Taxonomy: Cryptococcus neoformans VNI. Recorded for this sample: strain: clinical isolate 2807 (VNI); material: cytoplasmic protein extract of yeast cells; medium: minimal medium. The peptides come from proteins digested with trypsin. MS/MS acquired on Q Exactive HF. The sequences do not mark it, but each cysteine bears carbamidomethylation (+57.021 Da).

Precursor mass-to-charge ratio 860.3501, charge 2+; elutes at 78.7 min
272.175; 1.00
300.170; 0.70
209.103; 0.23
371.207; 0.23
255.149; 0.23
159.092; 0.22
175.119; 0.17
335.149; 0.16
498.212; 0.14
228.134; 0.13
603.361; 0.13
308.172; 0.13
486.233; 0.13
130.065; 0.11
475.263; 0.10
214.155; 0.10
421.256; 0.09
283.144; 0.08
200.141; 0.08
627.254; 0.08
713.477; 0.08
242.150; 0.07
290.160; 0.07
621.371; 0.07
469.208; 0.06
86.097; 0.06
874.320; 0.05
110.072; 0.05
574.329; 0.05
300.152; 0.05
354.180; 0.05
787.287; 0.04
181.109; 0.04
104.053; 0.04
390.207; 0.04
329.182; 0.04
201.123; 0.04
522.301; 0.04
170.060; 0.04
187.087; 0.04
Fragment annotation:
imm L/I: 86.097
imm W: 159.092
y1: 175.119
int. LS: 201.123
a2: 272.175
b2: 300.170
y2: 335.149
b3: 371.207
b4: 486.233
y3: 498.212
y4: 627.254
y5: 787.287
y6: 874.320
Matches:
#1 WLADSCLSCEYCR [0.99]
Mods: only the fixed ones | Monoisotopic mass: 1718.6851 Da | Precursor error: +0.3 ppm | Protein match: alcohol dehydrogenase (CNAG_07745, J9VTL4) | Stretches of unproven order: W1-L2, S5-L7